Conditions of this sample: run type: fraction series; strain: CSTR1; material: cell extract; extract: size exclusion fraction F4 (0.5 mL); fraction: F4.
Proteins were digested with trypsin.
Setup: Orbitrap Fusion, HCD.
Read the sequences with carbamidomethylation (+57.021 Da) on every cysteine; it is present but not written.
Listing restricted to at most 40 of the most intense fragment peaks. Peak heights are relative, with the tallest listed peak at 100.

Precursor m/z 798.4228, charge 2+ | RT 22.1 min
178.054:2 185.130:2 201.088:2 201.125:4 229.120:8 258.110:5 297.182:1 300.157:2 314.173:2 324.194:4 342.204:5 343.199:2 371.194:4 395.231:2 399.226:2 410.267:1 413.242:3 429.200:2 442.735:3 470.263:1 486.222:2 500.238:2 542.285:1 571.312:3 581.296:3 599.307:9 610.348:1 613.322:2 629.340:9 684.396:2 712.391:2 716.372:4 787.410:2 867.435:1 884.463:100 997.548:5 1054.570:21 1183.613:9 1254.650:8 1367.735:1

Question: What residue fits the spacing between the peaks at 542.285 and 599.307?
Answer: Spacing 57.022 -> glycine (G), residue mass 57.021.

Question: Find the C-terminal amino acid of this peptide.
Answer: Arginine [R].

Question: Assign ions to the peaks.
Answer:
629.34  y7
716.37  y8
787.41  y9
884.46  y10
442.74  y10++
997.55  y11
1054.57  y12
1183.61  y13
1254.65  y14
1367.74  y15
229.12  b2
342.20  b3
413.24  b4
542.29  b5
599.31  b6
712.39  b7
867.44  y10-NH3
324.19  b3-H2O
395.23  b4-H2O
581.30  b6-H2O
201.13  a2
571.31  a6
684.40  a7
185.13  IA internal
201.09  AE internal
258.11  AEG internal
300.16  EGL internal
314.17  IAE internal
371.19  IAEG internal

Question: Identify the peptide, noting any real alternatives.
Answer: EVIAEGLPASPGAATGR
ID confidence: 99%

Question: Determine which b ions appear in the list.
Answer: b2, b3, b4, b5, b6 and b7.